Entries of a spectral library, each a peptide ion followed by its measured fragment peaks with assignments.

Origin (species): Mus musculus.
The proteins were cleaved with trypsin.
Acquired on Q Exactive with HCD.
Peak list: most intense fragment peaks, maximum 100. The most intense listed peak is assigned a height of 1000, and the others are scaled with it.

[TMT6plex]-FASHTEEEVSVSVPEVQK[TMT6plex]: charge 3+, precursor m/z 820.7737
[102.06,52] imm. E
[110.07,187] imm. H
[124.09,237]
[159.11,58] internal VS-CO
[169.10,31] internal VS-H2O
[173.15,31]
[175.12,41]
[183.11,51]
[186.15,36]
[187.11,47] internal VS
[188.16,57]
[199.11,181] internal PE-CO
[203.10,32] internal TE-CO
[213.09,34] internal TE-H2O
[227.10,308] internal PE
[230.17,722] tag ion
[231.10,76] internal TE
[241.08,80] internal EE-H2O
[256.13,43]
[259.09,81] internal EE
[298.14,33]
[313.24,36]
[322.69,134]
[326.17,75] internal VPE
[327.68,38] b4-H2O(2+)
[336.69,195] b4(2+)
[360.14,46] internal TEE
[364.21,120]
[365.19,50]
[370.13,39] internal EEE-H2O
[373.21,47]
[376.28,553] y1
[377.24,81] b1
[378.21,264] b5-H2O(2+)
[387.21,238] b5(2+)
[388.14,47] internal EEE
[393.23,100]
[415.25,124] y5(2+)
[420.28,31] a2
[428.25,38]
[428.73,118]
[429.72,87]
[437.74,49]
[442.25,343]
[442.73,296] b6-H2O(2+)
[448.28,128] b2
[451.73,334] b6(2+)
[456.76,48]
[470.76,451]
[486.32,37] y2-H2O
[487.31,104] y2-NH3
[489.18,39] internal TEEE
[493.25,31]
[494.24,46]
[502.26,97]
[504.33,337] y2
[507.25,283] b7-H2O(2+)
[507.31,35]
[513.30,82]
[516.25,604] b7(2+)
[517.30,48] b3-H2O
[527.30,102]
[535.31,264] b3
[557.77,41]
[562.77,55]
[566.78,140]
[571.77,356] b8-H2O(2+)
[580.78,1000] b8(2+)
[588.36,70]
[603.41,330] y3
[607.31,42]
[616.31,45]
[621.30,96] b9-H2O(2+)
[625.36,31]
[630.31,188] b9(2+)
[632.31,91]
[640.39,95]
[644.37,88] a4
[654.35,44] b4-H2O
[655.81,70]
[656.32,82]
[664.82,316] b10-H2O(2+)
[672.37,243] b4
[673.83,63] b10(2+)
[674.33,72] b10(2+) iso1
[703.38,49]
[729.39,37]
[732.41,168]
[755.40,31] b5-H2O
[756.45,36]
[756.95,65]
[773.42,103] b5
[829.50,812] y5
[902.46,75] b6
[928.57,37] y6
[1003.48,72]
[1015.60,54] y7
[1031.50,39] b7
[1052.51,36]
[1160.55,36] b8
Posterior probability: 99%